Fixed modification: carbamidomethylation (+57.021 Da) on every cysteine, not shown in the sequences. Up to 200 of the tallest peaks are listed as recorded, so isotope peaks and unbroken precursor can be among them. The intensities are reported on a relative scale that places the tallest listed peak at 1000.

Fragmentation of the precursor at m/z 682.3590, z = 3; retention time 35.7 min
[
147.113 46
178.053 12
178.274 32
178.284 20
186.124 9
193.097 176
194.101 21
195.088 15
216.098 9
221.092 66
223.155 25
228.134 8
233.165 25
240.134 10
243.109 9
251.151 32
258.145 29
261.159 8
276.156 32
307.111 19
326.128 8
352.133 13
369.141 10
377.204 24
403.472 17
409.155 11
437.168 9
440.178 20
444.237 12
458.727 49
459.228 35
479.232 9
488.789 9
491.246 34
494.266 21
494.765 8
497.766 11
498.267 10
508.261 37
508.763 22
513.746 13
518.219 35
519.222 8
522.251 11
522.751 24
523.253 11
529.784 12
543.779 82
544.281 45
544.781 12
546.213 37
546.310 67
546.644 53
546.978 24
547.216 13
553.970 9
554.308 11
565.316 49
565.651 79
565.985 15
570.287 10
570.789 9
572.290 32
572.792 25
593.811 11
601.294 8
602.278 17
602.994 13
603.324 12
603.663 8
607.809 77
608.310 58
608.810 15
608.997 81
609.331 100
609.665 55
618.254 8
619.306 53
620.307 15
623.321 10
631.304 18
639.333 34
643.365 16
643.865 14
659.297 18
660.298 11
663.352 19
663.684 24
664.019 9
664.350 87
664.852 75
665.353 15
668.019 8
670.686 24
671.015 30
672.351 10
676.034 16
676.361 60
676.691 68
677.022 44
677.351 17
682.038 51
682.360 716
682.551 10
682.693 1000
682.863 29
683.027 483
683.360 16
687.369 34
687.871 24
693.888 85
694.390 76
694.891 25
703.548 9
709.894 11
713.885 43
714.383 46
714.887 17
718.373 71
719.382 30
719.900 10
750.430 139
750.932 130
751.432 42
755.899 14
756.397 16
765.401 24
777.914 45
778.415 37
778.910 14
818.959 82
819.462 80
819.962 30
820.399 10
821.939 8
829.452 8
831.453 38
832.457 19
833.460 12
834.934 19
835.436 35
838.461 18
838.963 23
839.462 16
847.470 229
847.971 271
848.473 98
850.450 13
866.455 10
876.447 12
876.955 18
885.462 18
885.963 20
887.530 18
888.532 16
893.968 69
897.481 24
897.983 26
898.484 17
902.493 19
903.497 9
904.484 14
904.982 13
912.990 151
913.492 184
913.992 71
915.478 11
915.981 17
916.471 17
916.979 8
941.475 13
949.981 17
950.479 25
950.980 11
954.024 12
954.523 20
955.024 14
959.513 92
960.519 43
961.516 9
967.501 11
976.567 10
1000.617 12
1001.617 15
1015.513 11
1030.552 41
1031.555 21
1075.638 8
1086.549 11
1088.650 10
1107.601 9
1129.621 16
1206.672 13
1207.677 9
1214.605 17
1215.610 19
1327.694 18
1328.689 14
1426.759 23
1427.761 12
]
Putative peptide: GYMGHLTRVAGALVQNTEK, 99%
Mods: none
Chemical formula: C88H145N27O27S
Calculated mass: 2044.0524 Da
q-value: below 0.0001
From protein: Serine/threonine-protein phosphatase 6 regulatory subunit 1 (PPP6R1, Q9UPN7)
Position in protein: 462-480
Protein's organism: Homo sapiens
Observed mass: 2044.055 Da
Order taken from the database: none
Interpreted peaks:
| m/z | ion |
|---|---|
| 682.69 | precursor+++ isotope |
| 682.36 | precursor+++ |
| 683.03 | precursor+++ 2nd isotope |
| 847.97 | y16++ isotope |
| 847.47 | y16++ |
| 913.49 | y17++ isotope |
| 193.10 | a2+ |
| 912.99 | y17++ |
| 750.43 | y14++ |
| 750.93 | y14++ isotope |
| 609.33 | y17+++ isotope |
| 848.47 | y16++ 2nd isotope |
| 959.51 | y9+ |
| 664.35 | b13++ |
| 693.89 | y13++ |
| 543.78 | b10++ |
| 818.96 | y15++ |
| 609.00 | y17+++ |
| 819.46 | y15++ isotope |
| 607.81 | b12++ |
| 694.39 | y13++ isotope |
| 664.85 | b13++ isotope |
| 718.37 | y6+ |
| 913.99 | y17++ 2nd isotope |
| 676.69 | precursor-H2O+++ isotope |
| 221.09 | b2+ |
| 676.36 | precursor-H2O+++ |
| 608.31 | b12++ isotope |
| 609.67 | y17+++ 2nd isotope |
| 619.31 | y5+ |
| 458.73 | b8++ |
| 565.32 | y11++ |
| 714.38 | b14++ isotope |
| 147.11 | y1+ |
| 544.28 | b10++ isotope |
| 777.91 | b15++ |
| 677.02 | precursor-H2O+++ 2nd isotope |
| 960.52 | y9+ isotope |
| 713.89 | b14++ |
| 751.43 | y14++ 2nd isotope |
| 1030.55 | y10+ |
| 831.45 | y7+ |
| 508.26 | b9++ |
| 546.21 | b5+ |
| 778.42 | b15++ isotope |
| 835.44 | b16++ isotope |
| 518.22 | a5+ |
| 459.23 | b8++ isotope |
| 491.25 | y4+ |
| 276.16 | y2+ |
| 251.15 | internal-HL |
| 572.29 | b11++ |
| 819.96 | y15++ 2nd isotope |
| 719.38 | y6+ isotope |
| 258.15 | y2-H2O+ |
| 694.89 | y13++ 2nd isotope |
| 572.79 | b11++ isotope |
| 223.16 | internal-HL-CO |
| 950.48 | b18++ isotope |
| 663.68 | y18+++ isotope |
| 377.20 | y3+ |
| 838.96 | y16-NH3++ |
| 1426.76 | b14+ |
| 508.76 | b9++ isotope |
| 194.10 | a2+ isotope |
| 1031.56 | y10+ isotope |
| 885.96 | b17++ isotope |
| 902.49 | y8+ |
| 832.46 | y7+ isotope |
| 663.35 | y18+++ |
| 834.93 | b16++ |
| 1215.61 | b12+ isotope |
| 876.96 | b17-NH3++ |
| 659.30 | b6+ |
| 885.46 | b17++ |
| 631.30 | a6+ |
| 838.46 | y16-H2O++ |
| 1327.69 | b13+ |
| 1214.61 | b12+ |
| 677.35 | precursor-H2O+++ 3rd isotope |
| 714.89 | b14++ 2nd isotope |
| 949.98 | b18++ |
| 602.28 | y5-NH3+ |
| 643.37 | y12++ |
| 839.46 | y16-NH3++ isotope |
| 683.36 | precursor+++ 3rd isotope |
| 1129.62 | y11+ |
| 665.35 | b13++ 2nd isotope |
| 620.31 | y5+ isotope |
| 195.09 | internal-GH |
| 608.81 | b12++ 2nd isotope |
| 1328.69 | b13+ isotope |
| 643.87 | y12++ isotope |
| 904.48 | y17-NH3++ |
| 778.91 | b15++ 2nd isotope |
| 941.48 | b18-NH3++ |
| 352.13 | b3+ |
| 904.98 | y17-NH3++ isotope |
| 544.78 | b10++ 2nd isotope |
| 1427.76 | b14+ isotope |
| 876.45 | b17-H2O++ |
| 833.46 | y7+ 2nd isotope |
| 660.30 | b6+ isotope |
| 1086.55 | b10+ |
| 409.16 | b4+ |
| 950.98 | b18++ 2nd isotope |
| 1015.51 | b9+ |
| 243.11 | internal-QN |
| 961.52 | y9+ 2nd isotope |
| 903.50 | y8+ isotope |
| 664.02 | y18+++ 2nd isotope |
| 216.10 | internal-NT |
| 601.29 | y5-H2O+ |
| 228.13 | internal-VQ |
| 326.13 | internal-MGH |
| 519.22 | a5+ isotope |

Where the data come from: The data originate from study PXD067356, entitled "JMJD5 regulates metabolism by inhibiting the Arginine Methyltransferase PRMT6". Organisms in this study: Homo sapiens and Mus musculus. Experimental condition: genotype: JMJD5 wild type. Cleavage enzyme: trypsin. The measurements used Orbitrap Fusion Lumos as the mass spectrometer and HCD for fragmentation.